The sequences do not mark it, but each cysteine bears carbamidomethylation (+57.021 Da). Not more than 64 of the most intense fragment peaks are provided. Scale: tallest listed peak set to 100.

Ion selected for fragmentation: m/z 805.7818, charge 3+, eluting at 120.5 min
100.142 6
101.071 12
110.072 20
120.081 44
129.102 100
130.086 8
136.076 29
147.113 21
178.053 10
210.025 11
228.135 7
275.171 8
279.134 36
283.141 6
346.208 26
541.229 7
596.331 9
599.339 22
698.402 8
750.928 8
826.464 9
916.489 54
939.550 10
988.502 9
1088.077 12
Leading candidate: KLEEVVQILGDKFPCTLVAQK
Conf.: strong, 90%
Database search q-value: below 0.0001 | Species: Homo sapiens | Measured neutral mass: 2414.324 Da | Residues the ladder does not order: K1-V5, L9-D11, K12-F13, P14-V18
Explained peaks: 101.07 is Imm-Q; 120.08 is Imm-F; 129.10 is y1-H2O; 130.09 is y1-NH3; 147.11 is y1; 228.14 is internal VQ; 275.17 is y2; 346.21 is y3; 596.33 is y10^2+; 599.34 is b5; 698.40 is b6; 826.46 is b7; 916.49 is y8; 939.55 is b8

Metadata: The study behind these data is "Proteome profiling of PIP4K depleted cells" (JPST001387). The sample under study is from Homo sapiens. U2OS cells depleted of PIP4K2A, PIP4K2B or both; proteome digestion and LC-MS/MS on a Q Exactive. Sample details: strain: U2OS; material: cells. Digested with trypsin. Instrument | Q Exactive.